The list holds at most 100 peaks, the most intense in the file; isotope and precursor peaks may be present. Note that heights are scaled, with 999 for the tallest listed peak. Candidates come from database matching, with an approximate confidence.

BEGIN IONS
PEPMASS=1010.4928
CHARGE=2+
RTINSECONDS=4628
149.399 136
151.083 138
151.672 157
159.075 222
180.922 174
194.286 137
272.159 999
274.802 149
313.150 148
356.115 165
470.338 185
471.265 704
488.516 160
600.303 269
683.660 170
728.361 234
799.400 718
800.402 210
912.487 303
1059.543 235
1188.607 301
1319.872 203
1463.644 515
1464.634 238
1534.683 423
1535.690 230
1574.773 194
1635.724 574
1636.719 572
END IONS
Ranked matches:
  SALITAC[Carbamidomethyl]DEFLAQEPAGRA [0.99]
Modified residues: carbamidomethylation on C7
Chemical formula: C86H138N24O30S
Calculated mass: 2018.9731 Da
Mass error: -1.0 ppm
Explained intensity: 73%
Bonds covered: 12 of 18
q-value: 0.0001
From protein: Uncharacterized protein (NITMOv2_3875, A0A0K2GI12)
Protein's organism: Nitrospira moscoviensis
Explained peaks: b2 = 159.08; b3 = 272.16; y5 = 471.27; y6 = 600.30; y7 = 728.36; y8 = 799.40; y8 13C = 800.40; y9 = 912.49; y10 = 1059.54; y11 = 1188.61; y13 = 1463.64; y14 = 1534.68; y14 13C = 1535.69; y15 = 1635.72; y15 13C = 1636.72

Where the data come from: The biological material was derived from Nitrospira moscoviensis. Conditions of this sample: run type: fraction series; strain: M-1; genome: NZ_CP011801.1; material: cells; medium: NOB mineral salts medium with nitrite; setting: membrane bioreactor, steady state; extract: soluble protein fraction, high pH reversed-phase fractionated; fraction: high pH fraction 4. enzyme=trypsin. MS instrument: Q Exactive.